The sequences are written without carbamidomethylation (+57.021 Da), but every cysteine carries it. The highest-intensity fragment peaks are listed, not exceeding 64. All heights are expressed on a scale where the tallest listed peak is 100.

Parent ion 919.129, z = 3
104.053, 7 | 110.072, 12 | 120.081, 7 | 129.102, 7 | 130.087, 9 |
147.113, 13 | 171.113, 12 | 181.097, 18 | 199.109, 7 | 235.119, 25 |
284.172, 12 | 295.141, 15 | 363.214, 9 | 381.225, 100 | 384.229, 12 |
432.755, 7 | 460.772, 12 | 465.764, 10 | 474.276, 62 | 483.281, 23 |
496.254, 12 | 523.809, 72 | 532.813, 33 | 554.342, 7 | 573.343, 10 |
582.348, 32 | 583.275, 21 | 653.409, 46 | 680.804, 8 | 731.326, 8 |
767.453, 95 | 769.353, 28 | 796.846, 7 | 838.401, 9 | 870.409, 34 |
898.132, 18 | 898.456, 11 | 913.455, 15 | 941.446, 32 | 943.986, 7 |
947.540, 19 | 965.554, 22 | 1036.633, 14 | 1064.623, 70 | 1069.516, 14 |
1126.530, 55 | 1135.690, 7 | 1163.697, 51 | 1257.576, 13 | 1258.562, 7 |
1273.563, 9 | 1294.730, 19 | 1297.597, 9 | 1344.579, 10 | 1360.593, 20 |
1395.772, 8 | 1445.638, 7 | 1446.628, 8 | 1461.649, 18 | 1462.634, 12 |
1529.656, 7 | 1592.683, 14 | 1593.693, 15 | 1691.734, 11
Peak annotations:
147.113 → y1
284.172 → y2
381.225 → y3
496.254 → y4
870.409 → y7
941.446 → y8
1069.516 → y9
1126.530 → y10
1273.563 → y11
1360.593 → y12
680.804 → y12++
1461.649 → y13
731.326 → y13++
1592.683 → y14
796.846 → y14++
554.342 → b5
653.409 → b6
767.453 → b7
384.229 → b7++
432.755 → b8++
965.554 → b9
483.281 → b9++
1064.623 → b10
532.813 → b10++
1163.697 → b11
582.348 → b11++
1294.730 → b12
1395.772 → b13
129.102 → y1-H2O
130.087 → y1-NH3
363.214 → y3-H2O
947.540 → b9-H2O
474.276 → b9-H2O++
523.809 → b10-H2O++
573.343 → b11-H2O++
1036.633 → a10
1135.690 → a11
913.455 → precursor-NH3+++
171.113 → internal AV
181.097 → internal PT-H2O
199.109 → internal PT
235.119 → internal PH
104.053 → Imm-M
110.072 → Imm-H
1593.693 → y14 isotope
Best candidate: IRVNAVNPTVVMTSM[+15.9949]GQATWSDPHK
Estimated confidence: secure, 99%
Not ruled out: n/a
Mods: oxidation on M15
Formula: C118H191N35O37S2
Monoisotopic mass: 2754.3582 Da
Matched intensity: 83%
Backbone bonds with an ion: 18 of 24
From protein: L-xylulose reductase (DCXR, Q7Z4W1)
Residues: 172-196
Neutral mass: 2754.365 Da
Residues whose order the peaks leave open: I1-A5, T19-S21

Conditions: Species sampled: Homo sapiens. Sample conditions: method: Q Exactive, LC-MS/MS. Protease for the digest: trypsin. The experiment used HCD for fragmentation.